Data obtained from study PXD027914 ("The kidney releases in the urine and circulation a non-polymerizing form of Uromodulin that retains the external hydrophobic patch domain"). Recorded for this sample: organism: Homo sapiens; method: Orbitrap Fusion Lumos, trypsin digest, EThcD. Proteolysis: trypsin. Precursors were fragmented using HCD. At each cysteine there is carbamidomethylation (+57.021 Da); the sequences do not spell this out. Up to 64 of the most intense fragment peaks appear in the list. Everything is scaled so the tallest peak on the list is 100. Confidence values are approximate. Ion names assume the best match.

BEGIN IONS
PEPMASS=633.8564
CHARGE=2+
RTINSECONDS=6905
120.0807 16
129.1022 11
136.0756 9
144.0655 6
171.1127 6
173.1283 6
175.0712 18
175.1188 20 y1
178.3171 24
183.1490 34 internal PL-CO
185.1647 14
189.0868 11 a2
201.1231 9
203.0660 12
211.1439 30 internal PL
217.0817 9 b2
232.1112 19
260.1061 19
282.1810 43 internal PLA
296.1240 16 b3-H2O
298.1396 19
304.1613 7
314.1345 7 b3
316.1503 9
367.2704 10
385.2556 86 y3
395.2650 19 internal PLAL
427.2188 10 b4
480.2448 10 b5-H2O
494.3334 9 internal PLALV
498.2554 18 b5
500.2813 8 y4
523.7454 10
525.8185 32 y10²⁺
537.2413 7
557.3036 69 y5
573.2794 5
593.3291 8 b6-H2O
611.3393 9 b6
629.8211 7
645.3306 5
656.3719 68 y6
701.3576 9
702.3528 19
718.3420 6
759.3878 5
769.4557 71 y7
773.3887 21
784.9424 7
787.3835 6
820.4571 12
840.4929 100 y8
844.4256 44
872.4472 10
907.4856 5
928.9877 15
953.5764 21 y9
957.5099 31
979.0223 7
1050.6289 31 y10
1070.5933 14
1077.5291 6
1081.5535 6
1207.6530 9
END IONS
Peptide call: DTPLALVGDPLR [99%]
Formula: C56H95N15O18
Monoisotopic mass: 1265.6980 Da
Explained intensity: 61%
Cleavages seen: 9 of 11
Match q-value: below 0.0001
Neutral mass: 1265.698 Da
Stretches of unproven order: D1-T2, P10-L11
Probable second peptide in the scan: DSLVCVLGNHDLHLLAAGNNIER, charge 4, m/z 633.33; its peaks: 203.0660: b2, 304.1613: y2, 316.1503: b3, 645.3306: y5, 702.3528: y6, 773.3887: y7, 844.4256: b8, 957.5099: y9, 1070.5933: y10, 1207.6530: y11